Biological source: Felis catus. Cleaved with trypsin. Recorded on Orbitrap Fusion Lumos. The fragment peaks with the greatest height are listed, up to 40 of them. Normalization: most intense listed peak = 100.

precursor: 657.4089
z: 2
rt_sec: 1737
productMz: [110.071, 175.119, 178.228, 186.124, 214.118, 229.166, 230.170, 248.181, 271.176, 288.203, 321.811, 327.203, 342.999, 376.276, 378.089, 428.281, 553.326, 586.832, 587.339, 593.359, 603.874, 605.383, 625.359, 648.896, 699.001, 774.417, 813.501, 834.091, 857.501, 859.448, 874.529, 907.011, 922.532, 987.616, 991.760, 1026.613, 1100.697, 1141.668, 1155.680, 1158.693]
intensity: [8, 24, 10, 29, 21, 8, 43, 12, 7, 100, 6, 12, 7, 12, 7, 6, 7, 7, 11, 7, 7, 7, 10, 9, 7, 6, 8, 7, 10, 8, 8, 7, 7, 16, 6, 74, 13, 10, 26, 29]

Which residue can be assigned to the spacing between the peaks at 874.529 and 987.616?
The observed gap, 113.087, agrees with the residue mass of leucine or isoleucine (L/I), 113.084.

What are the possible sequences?
NVLINK[TMT6plex]DIR
Certainty: 0.99
Other candidates: none

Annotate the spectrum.
175.119 [y1], 186.124 [a2], 214.118 [b2], 230.170 [intact tag], 271.176 [y2-NH3], 288.203 [y2], 327.203 [b3], 587.339 [internal NK[TMT6plex]D], 648.896 [parent-NH3++], 857.501 [y5-NH3], 874.529 [y5], 987.616 [y6], 1026.613 [b7], 1100.697 [y7]

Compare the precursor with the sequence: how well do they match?
+0.2 ppm, based on a calculated m/z of 657.4088.

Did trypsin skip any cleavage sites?
It contains 1, located after K6.

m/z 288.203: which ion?
The signal at m/z 288.203 corresponds to y2, namely the last 2 residues (IR), charge 1+.